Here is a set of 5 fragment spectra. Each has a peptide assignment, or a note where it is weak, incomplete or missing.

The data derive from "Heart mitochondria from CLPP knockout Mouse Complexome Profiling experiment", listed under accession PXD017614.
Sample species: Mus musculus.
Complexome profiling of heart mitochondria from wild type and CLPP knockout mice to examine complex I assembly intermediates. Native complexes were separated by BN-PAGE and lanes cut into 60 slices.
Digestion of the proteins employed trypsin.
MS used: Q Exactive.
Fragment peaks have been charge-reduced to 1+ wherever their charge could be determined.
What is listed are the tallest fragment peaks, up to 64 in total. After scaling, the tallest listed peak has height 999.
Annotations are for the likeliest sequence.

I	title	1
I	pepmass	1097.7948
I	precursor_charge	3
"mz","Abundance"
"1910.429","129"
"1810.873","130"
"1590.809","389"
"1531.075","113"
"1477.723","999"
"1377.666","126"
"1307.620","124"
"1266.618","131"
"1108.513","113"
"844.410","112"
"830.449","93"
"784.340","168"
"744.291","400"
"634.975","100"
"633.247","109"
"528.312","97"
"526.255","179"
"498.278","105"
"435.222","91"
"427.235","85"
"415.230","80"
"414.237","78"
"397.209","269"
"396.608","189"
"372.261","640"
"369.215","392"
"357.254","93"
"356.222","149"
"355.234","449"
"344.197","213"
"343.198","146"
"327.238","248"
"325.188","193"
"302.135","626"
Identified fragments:
* 1266.618 = b12
Best hit: FGATSTMSLRDVGGEEEC[+57.0215]FEYNYQDEEK
Reliability: tentative

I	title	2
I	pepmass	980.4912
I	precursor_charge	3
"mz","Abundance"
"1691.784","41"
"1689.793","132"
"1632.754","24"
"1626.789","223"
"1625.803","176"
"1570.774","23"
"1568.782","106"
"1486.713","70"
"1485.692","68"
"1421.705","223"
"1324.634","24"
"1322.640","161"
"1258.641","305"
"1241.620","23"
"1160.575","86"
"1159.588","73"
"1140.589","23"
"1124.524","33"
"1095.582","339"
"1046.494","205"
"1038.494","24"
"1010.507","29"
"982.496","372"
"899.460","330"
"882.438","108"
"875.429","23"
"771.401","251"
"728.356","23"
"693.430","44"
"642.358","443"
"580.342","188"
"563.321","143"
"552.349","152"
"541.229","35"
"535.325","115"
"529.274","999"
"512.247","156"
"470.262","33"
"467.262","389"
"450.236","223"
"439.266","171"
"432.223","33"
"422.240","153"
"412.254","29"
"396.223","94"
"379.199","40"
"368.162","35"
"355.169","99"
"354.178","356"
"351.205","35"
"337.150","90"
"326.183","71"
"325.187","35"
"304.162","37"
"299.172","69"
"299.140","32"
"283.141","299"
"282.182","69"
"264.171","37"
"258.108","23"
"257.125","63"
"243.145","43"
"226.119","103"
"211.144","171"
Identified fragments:
* 304.162 = y2
* 432.223 = y3
* 529.274 = y4
* 642.358 = y5
* 771.401 = y6
* 899.460 = y7
* 450.236 = y7^2
* 1046.494 = y8
* 1159.588 = y9
* 1322.640 = y10
* 1689.793 = y13
* 211.144 = b2
* 282.182 = b3
* 396.223 = b4
* 467.262 = b5
* 580.342 = b6
* 693.430 = b7
* 512.247 = y4-NH3
* 882.438 = y7-NH3
* 982.496 = y8-CH4SO
* 1095.582 = y9-CH4SO
* 1258.641 = y10-CH4SO
* 1421.705 = y11-CH4SO
* 1568.782 = y12-CH4SO
* 1625.803 = y13-CH4SO
* 264.171 = b3-H2O
* 379.199 = b4-NH3
* 563.321 = b6-NH3
* 439.266 = a5
* 552.349 = a6
* 226.119 = PQ internal
* 243.145 = NK internal
* 257.125 = ANA internal
* 258.108 = QE internal
* 283.141 = PAN internal
* 299.172 = NAL internal
* 354.178 = PANA internal
* 368.162 = GFY internal
* 412.254 = NALL internal
Best hit: LPANALLGEENKGFYYLM[+15.9949]QELPQER
Reliability: firm

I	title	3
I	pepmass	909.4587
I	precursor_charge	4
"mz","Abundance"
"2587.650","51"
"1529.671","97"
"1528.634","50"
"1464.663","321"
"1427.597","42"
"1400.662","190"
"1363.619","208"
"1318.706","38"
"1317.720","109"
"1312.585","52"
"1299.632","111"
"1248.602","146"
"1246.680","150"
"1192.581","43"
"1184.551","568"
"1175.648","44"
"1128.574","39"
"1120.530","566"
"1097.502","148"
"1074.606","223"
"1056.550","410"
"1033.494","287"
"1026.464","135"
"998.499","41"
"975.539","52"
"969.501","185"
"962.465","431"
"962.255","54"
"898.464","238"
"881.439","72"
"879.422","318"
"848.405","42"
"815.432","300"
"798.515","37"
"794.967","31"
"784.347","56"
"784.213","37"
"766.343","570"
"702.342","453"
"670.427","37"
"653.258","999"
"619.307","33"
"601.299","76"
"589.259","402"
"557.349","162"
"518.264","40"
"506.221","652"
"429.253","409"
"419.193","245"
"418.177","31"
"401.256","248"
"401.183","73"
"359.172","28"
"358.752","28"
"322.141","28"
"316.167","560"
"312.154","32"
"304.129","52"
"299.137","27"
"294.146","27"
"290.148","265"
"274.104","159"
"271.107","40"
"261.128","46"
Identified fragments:
* 290.148 = y2
* 419.193 = y3
* 506.221 = y4
* 653.258 = y5
* 766.343 = y6
* 879.422 = y7
* 1026.464 = y8
* 1097.502 = y9
* 1184.551 = y10
* 1312.585 = y12
* 1427.597 = y13
* 1528.634 = y14
* 557.349 = b5
* 670.427 = b6
* 798.515 = b7
* 401.183 = y3-H2O
* 589.259 = y5-CH4SO
* 702.342 = y6-CH4SO
* 815.432 = y7-CH4SO
* 962.465 = y8-CH4SO
* 1120.530 = y10-CH4SO
* 1363.619 = y13-CH4SO
* 1464.663 = y14-CH4SO
* 274.104 = TDG internal
* 304.129 = YGT-H2O internal
* 316.167 = PAF internal
* 322.141 = YGT internal
* 429.253 = PAFI internal
* 518.264 = PYGTV internal
* 619.307 = PYGTVT internal
Best hit: LKPAFIKPYGTVTAANSSFLTDGASAM[+15.9949]LIM[+15.9949]SEDR
Reliability: good

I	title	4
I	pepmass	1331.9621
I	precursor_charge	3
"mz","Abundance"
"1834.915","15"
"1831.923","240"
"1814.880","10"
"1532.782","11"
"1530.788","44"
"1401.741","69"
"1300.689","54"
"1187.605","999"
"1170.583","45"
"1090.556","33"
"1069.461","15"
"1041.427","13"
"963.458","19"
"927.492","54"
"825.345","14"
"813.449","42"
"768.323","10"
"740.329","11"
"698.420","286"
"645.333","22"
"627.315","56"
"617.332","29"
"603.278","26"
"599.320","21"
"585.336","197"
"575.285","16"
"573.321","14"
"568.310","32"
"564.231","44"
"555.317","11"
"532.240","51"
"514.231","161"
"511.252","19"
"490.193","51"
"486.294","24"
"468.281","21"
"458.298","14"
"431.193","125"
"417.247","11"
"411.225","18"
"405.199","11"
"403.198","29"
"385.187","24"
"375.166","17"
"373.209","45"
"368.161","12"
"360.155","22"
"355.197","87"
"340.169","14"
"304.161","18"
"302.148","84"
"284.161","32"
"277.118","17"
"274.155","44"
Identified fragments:
* 304.161 = y2
* 417.247 = y3
* 585.336 = y5
* 698.420 = y6
* 813.449 = y7
* 927.492 = y8
* 1090.556 = y9
* 1187.605 = y10
* 1300.689 = y11
* 1401.741 = y12
* 1530.788 = y13
* 1831.923 = y16
* 373.209 = b4
* 486.294 = b5
* 573.321 = b6
* 963.458 = b10
* 568.310 = y5-NH3
* 1170.583 = y10-NH3
* 284.161 = b3-H2O
* 355.197 = b4-H2O
* 468.281 = b5-H2O
* 555.317 = b6-H2O
* 458.298 = a5
* 277.118 = FE internal
* 302.148 = FGP internal
* 375.166 = PYN internal
* 411.225 = PALE internal
* 431.193 = PGFE internal
* 490.193 = PYND internal
* 532.240 = PGFET internal
* 564.231 = PTSYD internal
* 603.278 = PYNDL internal
Best hit: TLSAISSSTDPTSYDGFGPFMPGFETIPYNDLPALER
Reliability: good

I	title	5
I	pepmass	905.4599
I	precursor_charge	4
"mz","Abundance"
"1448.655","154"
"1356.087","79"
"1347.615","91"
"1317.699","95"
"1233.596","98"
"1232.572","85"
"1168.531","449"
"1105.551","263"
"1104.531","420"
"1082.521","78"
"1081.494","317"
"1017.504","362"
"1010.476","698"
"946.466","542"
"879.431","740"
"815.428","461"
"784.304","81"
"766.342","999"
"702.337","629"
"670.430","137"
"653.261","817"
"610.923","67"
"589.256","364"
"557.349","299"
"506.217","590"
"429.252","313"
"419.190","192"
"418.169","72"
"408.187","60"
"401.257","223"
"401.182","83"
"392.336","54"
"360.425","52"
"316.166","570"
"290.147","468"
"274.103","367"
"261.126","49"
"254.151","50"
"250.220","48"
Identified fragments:
* 290.147 = y2
* 419.190 = y3
* 506.217 = y4
* 653.261 = y5
* 766.342 = y6
* 879.431 = y7
* 1010.476 = y8
* 1081.494 = y9
* 1168.531 = y10
* 557.349 = b5
* 670.430 = b6
* 401.182 = y3-H2O
* 589.256 = y5-CH4SO
* 815.428 = y7-CH4SO
* 946.466 = y8-CH4SO
* 1017.504 = y9-CH4SO
* 261.126 = PY internal
* 274.103 = TDG internal
* 316.166 = PAF internal
* 429.252 = PAFI internal
Best hit: LKPAFIKPYGTVTAANSSFLTDGASAMLIM[+15.9949]SEDR
Reliability: good